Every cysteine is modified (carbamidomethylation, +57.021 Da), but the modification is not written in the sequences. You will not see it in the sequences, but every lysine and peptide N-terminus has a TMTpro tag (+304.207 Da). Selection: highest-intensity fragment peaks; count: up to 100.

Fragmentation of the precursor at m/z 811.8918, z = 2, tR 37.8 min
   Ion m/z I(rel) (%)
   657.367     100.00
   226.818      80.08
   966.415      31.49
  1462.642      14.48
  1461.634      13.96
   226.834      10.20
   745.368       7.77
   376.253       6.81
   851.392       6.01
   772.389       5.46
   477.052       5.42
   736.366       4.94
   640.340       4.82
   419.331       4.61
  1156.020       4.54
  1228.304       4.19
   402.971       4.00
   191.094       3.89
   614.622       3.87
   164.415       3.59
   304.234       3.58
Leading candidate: ACAEDDPQLSGR
Confidence in the match: 0.90
Next best: n/a
Chemical formula: C59[13C]7H108N18[15N]2O25S
Share of listed intensity explained: 49%
Bonds covered: 4 of 11
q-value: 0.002
Precursor neutral mass: 1621.769 Da
Peak assignments: b1 (376.253), y6-NH3 (640.340), y6 (657.367), b4 (736.366), y7 (772.389), b5 (851.392), b6 (966.415)

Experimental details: Digested with trypsin. What were the spectra measured on? Orbitrap Fusion Lumos.